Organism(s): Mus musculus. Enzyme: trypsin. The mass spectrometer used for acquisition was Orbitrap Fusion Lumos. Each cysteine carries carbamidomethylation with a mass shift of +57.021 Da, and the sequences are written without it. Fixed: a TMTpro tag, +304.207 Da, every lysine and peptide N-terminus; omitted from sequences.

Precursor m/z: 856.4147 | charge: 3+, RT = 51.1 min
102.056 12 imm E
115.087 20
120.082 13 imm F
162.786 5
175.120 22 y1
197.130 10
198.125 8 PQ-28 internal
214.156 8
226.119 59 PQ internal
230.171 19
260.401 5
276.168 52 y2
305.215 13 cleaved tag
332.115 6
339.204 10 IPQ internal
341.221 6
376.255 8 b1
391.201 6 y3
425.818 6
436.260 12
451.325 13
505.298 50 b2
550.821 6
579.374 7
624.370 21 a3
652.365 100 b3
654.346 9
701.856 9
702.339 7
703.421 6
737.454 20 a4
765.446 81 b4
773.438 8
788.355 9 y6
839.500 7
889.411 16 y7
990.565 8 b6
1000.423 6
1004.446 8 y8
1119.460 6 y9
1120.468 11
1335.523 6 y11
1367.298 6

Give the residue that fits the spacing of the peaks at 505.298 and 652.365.
The match is phenylalanine (F): gap 147.067, residue mass 147.068.

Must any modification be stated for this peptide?
The answer is no.

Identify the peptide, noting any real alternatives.
AEFIPQLESEDDTSYFDTR (99%)

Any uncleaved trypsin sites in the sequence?
No missed cleavages.

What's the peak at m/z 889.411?
You are looking at y7 at m/z 889.411, which corresponds to the last 7 residues (TSYFDTR), charge 1+.